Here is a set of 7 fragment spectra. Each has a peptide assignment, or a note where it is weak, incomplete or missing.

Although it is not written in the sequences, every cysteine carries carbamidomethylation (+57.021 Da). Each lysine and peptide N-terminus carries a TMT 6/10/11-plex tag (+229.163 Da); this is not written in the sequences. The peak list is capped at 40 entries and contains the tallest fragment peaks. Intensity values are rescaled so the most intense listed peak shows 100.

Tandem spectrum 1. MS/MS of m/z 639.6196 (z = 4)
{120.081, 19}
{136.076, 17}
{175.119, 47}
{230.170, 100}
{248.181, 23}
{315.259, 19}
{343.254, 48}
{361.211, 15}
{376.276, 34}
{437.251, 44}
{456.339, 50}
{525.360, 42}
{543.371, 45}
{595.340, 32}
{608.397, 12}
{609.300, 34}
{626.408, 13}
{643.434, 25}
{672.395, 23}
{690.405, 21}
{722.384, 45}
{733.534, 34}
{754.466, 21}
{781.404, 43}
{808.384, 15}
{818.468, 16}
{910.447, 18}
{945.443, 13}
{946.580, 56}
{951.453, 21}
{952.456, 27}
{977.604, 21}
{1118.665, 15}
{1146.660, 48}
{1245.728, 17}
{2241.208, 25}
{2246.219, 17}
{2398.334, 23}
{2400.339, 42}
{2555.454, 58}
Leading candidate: MIKDAEVFADEDKK
Certainty: 0.99
Calculated mass: 2554.4488 Da
Cleavages seen: 7 of 13
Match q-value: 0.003
Residues whose order the peaks leave open: I2-D4, A5-E6, F8-D10, E11-D12
Identified fragments: 120.08 (immonium F), 230.17 (tag ion), 361.21 (b1), 376.28 (y1), 733.53 (y2), 946.58 (b4), 977.60 (y4), 1118.67 (a6), 1146.66 (b6), 1245.73 (b7), 2555.45 (p)

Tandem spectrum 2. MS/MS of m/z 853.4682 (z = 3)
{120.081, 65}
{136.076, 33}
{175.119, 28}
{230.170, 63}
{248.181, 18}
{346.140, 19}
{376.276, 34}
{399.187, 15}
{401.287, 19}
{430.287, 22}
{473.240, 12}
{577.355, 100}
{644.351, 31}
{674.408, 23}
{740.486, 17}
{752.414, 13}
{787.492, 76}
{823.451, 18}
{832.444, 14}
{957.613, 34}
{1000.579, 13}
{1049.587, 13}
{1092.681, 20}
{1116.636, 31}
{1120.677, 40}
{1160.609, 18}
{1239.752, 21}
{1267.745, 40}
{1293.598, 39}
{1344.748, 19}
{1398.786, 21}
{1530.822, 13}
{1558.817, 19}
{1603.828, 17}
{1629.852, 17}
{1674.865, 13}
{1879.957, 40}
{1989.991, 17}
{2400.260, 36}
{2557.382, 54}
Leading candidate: LKQEYFMCAATLQDIIR
Certainty: 0.99
Calculated mass: 2557.3802 Da
Cleavages seen: 8 of 16
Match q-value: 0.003
Residues whose order the peaks leave open: L1-E4, A10-D14
Identified fragments: 120.08 (immonium F), 136.08 (immonium Y), 175.12 (y1), 230.17 (tag ion), 401.29 (y3), 957.61 (b4), 1000.58 (y9), 1092.68 (a5), 1120.68 (b5), 1160.61 (y10), 1239.75 (a6), 1267.75 (b6), 1398.79 (b7), 1530.82 (a8), 1558.82 (b8), 1629.85 (b9)

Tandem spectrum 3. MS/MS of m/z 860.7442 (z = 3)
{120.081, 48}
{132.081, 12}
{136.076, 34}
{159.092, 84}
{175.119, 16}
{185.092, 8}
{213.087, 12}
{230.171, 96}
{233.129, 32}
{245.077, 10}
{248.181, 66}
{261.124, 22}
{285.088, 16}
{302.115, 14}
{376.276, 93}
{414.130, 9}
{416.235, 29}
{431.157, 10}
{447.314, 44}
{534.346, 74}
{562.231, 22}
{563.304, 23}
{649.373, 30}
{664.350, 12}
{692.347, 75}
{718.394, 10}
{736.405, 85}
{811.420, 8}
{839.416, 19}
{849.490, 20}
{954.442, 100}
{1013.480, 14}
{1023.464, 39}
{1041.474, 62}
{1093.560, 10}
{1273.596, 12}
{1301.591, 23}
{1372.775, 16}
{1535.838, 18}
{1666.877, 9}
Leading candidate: GEFEFDSPYWDEISDSAK
Certainty: 0.99
Calculated mass: 2579.2110 Da
Cleavages seen: 14 of 17
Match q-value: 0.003
Residues whose order the peaks leave open: G1-E2, P8-Y9, D11-E12
Identified fragments: 120.08 (immonium F), 136.08 (immonium Y), 159.09 (immonium W), 185.09 (int(SP)), 230.17 (tag ion), 233.13 (int(PY-CO)), 245.08 (int(DE)), 261.12 (int(PY)), 302.12 (int(WD)), 376.28 (y1), 416.24 (b2), 431.16 (int(WDE)), 447.31 (y2), 534.35 (y3), 562.23 (int(PYWD)), 563.30 (b3), 649.37 (y4), 664.35 (a4), 692.35 (b4), 718.39 (y5-H2O), 736.41 (y5), 811.42 (a5), 839.42 (b5), 849.49 (y6), 954.44 (b6), 1013.48 (a7), 1023.46 (b7-H2O), 1041.47 (b7), 1093.56 (y8), 1273.60 (a9), 1301.59 (b9)

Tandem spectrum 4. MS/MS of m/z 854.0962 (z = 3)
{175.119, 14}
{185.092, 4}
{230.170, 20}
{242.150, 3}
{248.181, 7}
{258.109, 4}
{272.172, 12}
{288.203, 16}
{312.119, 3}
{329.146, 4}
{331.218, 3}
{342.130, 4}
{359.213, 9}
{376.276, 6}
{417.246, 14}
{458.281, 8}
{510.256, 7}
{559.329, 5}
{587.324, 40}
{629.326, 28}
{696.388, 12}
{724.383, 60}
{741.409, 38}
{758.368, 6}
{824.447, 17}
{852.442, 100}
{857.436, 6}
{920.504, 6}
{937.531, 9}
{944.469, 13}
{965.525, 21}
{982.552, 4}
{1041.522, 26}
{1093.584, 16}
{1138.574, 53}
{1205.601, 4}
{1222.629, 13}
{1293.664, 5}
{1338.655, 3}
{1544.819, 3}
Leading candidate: EVEHQIQEAEPPSVEPDEIR
Certainty: 0.99
Calculated mass: 2559.2656 Da
Cleavages seen: 18 of 19
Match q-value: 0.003
Residues whose order the peaks leave open: P16-D17
Identified fragments: 175.12 (y1), 185.09 (int(PS)), 230.17 (tag ion), 242.15 (int(QI)), 258.11 (int(QE)), 288.20 (y2), 329.15 (int(QEA)), 331.22 (a1), 342.13 (int(EPD)), 359.21 (b1), 417.25 (y3), 458.28 (b2), 510.26 (int(PPSVE)), 559.33 (a3), 587.32 (b3), 629.33 (y5), 696.39 (a4), 724.38 (b4), 758.37 (y6), 824.45 (a5), 852.44 (b5), 857.44 (y7), 937.53 (a6), 944.47 (y8), 965.53 (b6), 1041.52 (y9), 1093.58 (b7), 1138.57 (y10), 1205.60 (b8-NH3), 1222.63 (b8), 1293.66 (b9), 1338.66 (y12)

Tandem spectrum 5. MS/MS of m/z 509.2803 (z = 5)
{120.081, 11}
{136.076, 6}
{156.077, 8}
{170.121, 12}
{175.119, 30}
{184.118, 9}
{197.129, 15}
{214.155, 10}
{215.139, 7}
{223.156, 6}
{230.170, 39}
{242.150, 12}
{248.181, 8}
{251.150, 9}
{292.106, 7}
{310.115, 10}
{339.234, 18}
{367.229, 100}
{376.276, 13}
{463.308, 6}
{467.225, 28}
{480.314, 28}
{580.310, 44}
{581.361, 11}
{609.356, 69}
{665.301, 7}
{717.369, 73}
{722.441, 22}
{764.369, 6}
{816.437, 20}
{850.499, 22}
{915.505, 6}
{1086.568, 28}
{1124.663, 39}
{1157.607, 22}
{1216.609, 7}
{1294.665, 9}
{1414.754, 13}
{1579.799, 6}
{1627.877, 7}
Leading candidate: HIELQLLGDHAGNVVHLYER
Certainty: 0.99
Calculated mass: 2541.3655 Da
Cleavages seen: 15 of 19
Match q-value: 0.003
Residues whose order the peaks leave open: L7-D9, G12-N13, Y18-E19
Identified fragments: 136.08 (immonium Y), 175.12 (y1), 184.12 (b1 2+), 214.16 (int(LQ-CO)), 223.16 (int(HL-CO)), 230.17 (tag ion), 242.15 (int(LQ)), 251.15 (int(HL)), 310.12 (int(GDH)), 339.23 (a1), 367.23 (b1), 467.23 (y3), 480.31 (b2), 580.31 (y4), 581.36 (a3), 609.36 (b3), 717.37 (y5), 722.44 (b4), 816.44 (y6), 850.50 (b5), 915.51 (y7), 1086.57 (y9), 1157.61 (y10), 1294.67 (y11), 1579.80 (y14), 1627.88 (b13)

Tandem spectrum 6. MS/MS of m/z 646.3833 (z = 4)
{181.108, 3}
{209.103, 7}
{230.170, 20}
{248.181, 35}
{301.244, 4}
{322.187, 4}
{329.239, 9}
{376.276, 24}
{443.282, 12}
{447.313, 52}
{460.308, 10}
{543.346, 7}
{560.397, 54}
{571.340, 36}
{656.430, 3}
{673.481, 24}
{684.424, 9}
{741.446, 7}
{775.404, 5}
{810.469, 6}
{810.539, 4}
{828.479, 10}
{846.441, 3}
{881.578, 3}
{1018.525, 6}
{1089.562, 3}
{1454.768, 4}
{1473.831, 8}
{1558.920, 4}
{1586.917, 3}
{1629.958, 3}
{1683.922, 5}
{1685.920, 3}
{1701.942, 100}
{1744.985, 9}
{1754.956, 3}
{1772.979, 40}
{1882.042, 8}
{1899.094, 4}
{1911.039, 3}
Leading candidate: not identified

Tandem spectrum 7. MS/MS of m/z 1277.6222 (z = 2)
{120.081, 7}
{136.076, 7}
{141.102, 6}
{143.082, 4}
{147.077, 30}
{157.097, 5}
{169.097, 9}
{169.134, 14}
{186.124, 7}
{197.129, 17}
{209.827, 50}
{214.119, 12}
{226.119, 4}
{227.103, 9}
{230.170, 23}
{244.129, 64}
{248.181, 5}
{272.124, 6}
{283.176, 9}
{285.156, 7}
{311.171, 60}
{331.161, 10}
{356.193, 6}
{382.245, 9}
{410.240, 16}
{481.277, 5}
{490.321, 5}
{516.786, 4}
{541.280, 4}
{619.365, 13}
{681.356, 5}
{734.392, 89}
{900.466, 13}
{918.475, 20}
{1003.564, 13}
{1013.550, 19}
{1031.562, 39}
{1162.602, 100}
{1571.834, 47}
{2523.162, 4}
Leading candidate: FTTMPFFCSDRSASAENK
Certainty: 0.55
Identified fragments: 120.08 (immonium F), 230.17 (tag ion), 490.32 (y2), 619.37 (y3), 918.48 (y7-NH3)

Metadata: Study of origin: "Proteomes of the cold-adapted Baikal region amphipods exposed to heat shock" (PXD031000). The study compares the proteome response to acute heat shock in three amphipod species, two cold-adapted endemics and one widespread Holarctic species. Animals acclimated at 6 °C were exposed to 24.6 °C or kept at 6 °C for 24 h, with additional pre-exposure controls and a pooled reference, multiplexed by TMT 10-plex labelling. Recorded for this sample: organism: Eulimnogammarus verrucosus; material: whole body; mixed conditions: heat shock (24.6 °C, 24 h), control 6 °C before and after exposition, pooled reference. For digestion, trypsin was used. Acquired on Q Exactive. Processing: isotope clusters collapsed and converted to charge 1; other peaks left as measured.